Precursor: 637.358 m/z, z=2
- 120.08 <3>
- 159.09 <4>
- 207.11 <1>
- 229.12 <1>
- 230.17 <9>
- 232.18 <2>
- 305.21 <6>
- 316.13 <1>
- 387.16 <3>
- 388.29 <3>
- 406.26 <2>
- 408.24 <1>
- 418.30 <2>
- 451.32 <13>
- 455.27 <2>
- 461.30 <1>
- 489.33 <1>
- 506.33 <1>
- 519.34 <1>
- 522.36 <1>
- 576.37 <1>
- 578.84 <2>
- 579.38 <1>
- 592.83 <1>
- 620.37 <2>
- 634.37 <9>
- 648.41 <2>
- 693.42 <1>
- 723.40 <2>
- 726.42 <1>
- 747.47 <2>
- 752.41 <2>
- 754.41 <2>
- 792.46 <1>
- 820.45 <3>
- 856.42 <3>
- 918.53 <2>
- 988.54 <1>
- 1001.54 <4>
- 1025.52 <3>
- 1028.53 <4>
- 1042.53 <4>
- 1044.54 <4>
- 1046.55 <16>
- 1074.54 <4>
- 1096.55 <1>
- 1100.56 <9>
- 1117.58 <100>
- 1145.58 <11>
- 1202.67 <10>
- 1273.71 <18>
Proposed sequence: unassigned

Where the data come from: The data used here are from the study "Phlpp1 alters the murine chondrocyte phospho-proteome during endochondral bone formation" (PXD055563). Organism(s): Mus musculus. Recorded for this sample: material: chondrocytes; extract: total protein (unenriched); fraction: 11. Digest: trypsin. Source instrument: Orbitrap Fusion Lumos.